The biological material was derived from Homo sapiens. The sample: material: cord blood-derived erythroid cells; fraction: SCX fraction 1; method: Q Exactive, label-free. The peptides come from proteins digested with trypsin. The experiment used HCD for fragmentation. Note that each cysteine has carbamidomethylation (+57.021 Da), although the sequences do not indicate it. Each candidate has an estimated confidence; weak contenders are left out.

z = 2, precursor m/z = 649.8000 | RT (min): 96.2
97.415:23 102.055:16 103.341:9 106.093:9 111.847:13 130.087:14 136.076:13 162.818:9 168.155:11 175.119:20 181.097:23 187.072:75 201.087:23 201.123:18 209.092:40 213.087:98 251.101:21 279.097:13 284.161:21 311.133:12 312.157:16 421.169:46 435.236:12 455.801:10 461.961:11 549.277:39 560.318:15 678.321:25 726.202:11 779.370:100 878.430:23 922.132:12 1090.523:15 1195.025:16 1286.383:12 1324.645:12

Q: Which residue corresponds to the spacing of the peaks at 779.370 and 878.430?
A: Taking the difference yields 99.060, in agreement with valine (V), residue mass 99.068.

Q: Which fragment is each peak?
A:
immonium E 102.06
immonium Y 136.08
y1 175.12
a2 181.10
internal VT 201.12
b2 209.09
internal PD 213.09
internal PDV 312.16
b4 421.17
y3 435.24
y4 549.28
y5 678.32
y6 779.37
y7 878.43
y9 1090.52

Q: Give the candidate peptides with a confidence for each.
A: (-17.03)-QPPDVTENPYR
Posterior probability: 90%
Runners-up: -

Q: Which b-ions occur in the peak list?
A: b2 and b4.

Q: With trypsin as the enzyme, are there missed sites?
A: No site was missed.

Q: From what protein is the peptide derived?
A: CWF19-like protein 1 (CWF19L1, Q69YN2), residues 257 to 267.